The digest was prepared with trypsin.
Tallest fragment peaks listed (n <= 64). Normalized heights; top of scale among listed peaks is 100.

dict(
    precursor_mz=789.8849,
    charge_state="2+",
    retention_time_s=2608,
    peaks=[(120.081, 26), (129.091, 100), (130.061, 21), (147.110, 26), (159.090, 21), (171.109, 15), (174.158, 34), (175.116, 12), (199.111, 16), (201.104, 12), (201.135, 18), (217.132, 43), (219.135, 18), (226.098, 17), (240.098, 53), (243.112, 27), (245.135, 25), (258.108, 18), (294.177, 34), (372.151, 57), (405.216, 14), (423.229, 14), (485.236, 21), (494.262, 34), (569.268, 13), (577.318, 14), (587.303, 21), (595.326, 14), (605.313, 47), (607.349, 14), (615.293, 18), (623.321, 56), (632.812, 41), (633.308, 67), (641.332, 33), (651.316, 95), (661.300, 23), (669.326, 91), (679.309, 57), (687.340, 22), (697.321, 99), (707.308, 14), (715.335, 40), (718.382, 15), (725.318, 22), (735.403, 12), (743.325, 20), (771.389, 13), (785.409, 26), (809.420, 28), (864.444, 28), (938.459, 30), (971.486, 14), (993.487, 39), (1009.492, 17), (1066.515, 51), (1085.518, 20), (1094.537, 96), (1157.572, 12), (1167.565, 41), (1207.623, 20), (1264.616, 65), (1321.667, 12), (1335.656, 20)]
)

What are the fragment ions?
  120.081 imm(F)
  240.098 b2-H2O
  258.108 b2
  294.177 y2
  372.151 b3
  405.216 y3-H2O
  423.229 y3
  485.236 b4
  494.262 y4
  569.268 b5-NH3
  607.349 y5
  697.321 b6-H2O
  715.335 b6
  718.382 y6-NH3
  735.403 y6
  864.444 y7
  993.487 y8
  1085.518 b9
  1094.537 y9
  1207.623 y10
  1321.667 y11

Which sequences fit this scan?
1. [Acetyl]-SQNLTEEQIAEFK (prob. 99%)

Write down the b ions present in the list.
b2, b3, b4, b6 and b9.

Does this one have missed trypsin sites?
No missed sites.

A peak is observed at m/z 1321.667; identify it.
Peak m/z 1321.667 -> y11: the last 11 residues (NLTEEQIAEFK), charge 1+.